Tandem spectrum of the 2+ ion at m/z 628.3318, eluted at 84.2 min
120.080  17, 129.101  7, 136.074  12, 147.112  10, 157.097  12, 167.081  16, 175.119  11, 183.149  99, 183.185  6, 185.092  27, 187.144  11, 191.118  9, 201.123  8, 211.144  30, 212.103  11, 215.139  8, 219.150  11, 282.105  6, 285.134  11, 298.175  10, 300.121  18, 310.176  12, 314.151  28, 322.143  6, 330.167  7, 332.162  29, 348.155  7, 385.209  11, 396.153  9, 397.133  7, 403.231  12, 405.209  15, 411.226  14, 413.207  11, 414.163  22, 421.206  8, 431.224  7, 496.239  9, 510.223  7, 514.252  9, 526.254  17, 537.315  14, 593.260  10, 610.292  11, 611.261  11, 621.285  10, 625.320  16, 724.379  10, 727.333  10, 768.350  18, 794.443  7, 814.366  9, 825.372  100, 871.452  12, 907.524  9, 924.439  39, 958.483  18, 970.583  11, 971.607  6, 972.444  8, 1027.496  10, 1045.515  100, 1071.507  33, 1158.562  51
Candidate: PISSFVVDTYK
Posterior probability: 99%
Mods: none
Mass error: -0.4 ppm
Explained intensity: 38%
Cleavages seen: 9 of 10
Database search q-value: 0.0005
Observed mass: 1254.649 Da
What each peak is: [(120.080, "imm. F"), (129.101, "y1-H2O"), (136.074, "imm. Y"), (147.112, "y1"), (183.149, "a2"), (211.144, "b2"), (298.175, "b3"), (310.176, "y2"), (385.209, "b4"), (411.226, "y3"), (421.206, "internal-SSFV"), (514.252, "y9-H2O++"), (526.254, "y4"), (625.320, "y5"), (724.379, "y6"), (871.452, "y7"), (958.483, "y8"), (1027.496, "y9-H2O"), (1045.515, "y9")]

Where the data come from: Conditions of this sample: organism: Saccharomyces cerevisiae. Peptides were produced with trypsin as the protease. Fragmentation method: HCD.